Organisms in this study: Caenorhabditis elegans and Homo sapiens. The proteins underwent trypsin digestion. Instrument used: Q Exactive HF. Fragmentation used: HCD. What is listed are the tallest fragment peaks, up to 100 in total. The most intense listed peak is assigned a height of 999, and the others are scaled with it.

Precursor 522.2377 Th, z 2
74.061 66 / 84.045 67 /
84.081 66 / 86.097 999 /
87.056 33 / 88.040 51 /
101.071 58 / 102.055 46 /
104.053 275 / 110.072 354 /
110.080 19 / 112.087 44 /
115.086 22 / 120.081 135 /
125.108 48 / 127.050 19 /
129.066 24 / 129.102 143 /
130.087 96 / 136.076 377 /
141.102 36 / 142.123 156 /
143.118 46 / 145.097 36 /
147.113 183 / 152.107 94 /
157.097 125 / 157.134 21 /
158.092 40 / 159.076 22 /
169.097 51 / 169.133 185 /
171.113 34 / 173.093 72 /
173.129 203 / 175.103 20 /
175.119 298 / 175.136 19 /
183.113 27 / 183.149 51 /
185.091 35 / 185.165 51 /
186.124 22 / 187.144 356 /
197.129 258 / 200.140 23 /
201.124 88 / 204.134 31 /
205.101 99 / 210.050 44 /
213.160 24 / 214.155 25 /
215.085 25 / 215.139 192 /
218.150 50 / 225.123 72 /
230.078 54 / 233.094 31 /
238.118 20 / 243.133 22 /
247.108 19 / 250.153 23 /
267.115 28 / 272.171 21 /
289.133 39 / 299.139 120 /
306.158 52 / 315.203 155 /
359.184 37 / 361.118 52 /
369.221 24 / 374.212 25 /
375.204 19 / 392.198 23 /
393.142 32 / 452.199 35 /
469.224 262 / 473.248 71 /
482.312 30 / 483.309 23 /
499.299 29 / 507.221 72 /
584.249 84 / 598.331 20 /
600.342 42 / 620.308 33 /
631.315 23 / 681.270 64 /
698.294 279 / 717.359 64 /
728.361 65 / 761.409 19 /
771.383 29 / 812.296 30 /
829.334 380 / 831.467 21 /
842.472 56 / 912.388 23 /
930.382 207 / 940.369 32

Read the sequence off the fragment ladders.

Precursor: m/z 522.2377; charge: 2+; neutral mass: 1042.461 Da.

y ladder (C-terminus first), start = water + proton (19.018):
y1 175.119: +156.101 = R
y2 306.158: +131.039 = M
y3 469.224: +163.066 = Y
y4 584.249: +115.025 = D
y5 698.294: +114.045 = N
y6 829.334: +131.040 = M
y7 930.382: +101.048 = T
Last y ion to MH+: 113.09 = L/I

We match the spectrum to LTMNDYMR, calculated mass 1042.458 Da. The ladders do not distinguish L from I.

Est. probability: 99%
Identified fragments: {"175.119": "y1+ +R", "306.158": "y2+ +M", "469.224": "y3+ +Y", "584.249": "y4+ +D", "698.294": "y5+ +N", "829.334": "y6+ +M", "930.382": "y7+ +T", "215.139": "b2+ +LT", "158.092": "y1-NH3+", "289.133": "y2-NH3+", "452.199": "y3-NH3+", "681.270": "y5-NH3+", "197.129": "b2-H2O+", "187.144": "a2+", "205.101": "int. TM-CO", "215.085": "int. TM-H2O", "230.078": "int. ND", "233.094": "int. TM", "361.118": "int. MND", "393.142": "int. NDY", "74.061": "imm. T", "86.097": "imm. L/I", "87.056": "imm. N", "88.040": "imm. D", "104.053": "imm. M", "112.087": "imm. R-NH3", "136.076": "imm. Y"}